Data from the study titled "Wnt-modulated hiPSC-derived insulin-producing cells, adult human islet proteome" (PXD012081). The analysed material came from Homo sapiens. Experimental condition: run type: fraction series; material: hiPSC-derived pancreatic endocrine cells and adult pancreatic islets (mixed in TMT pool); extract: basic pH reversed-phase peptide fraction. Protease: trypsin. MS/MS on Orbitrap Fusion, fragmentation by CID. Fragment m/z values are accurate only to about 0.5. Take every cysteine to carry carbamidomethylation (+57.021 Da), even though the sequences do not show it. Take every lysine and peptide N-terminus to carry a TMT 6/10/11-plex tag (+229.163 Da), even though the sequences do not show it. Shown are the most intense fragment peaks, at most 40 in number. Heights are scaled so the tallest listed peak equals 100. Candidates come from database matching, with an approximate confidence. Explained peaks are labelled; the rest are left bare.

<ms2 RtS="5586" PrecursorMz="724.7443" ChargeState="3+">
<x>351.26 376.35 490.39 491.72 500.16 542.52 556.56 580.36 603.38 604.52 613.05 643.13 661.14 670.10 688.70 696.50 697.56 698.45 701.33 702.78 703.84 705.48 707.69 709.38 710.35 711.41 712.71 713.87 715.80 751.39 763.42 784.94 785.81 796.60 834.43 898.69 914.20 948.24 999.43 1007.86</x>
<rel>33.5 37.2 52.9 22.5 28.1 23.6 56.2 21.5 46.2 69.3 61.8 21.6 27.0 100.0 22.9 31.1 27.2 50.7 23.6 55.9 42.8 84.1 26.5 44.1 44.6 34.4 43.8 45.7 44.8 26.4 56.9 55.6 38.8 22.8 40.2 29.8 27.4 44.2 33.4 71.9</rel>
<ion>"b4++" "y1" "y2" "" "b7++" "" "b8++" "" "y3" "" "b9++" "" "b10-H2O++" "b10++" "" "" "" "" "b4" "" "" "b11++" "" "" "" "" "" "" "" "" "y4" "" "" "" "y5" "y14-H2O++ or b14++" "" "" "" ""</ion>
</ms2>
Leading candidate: EARDPSLLINACLNK
ID confidence: 0.99
Mods: only the fixed ones
Elemental formula: C88[13C]8H164N24[15N]2O28S
Calculated monoisotopic mass: 2171.2138 Da
Precursor error: -1.3 ppm
Explained intensity: 41%
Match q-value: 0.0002
Taxon: Homo sapiens
Observed mass: 2171.211 Da
Order not fixed by the main ion series: E1-D4, P5-L7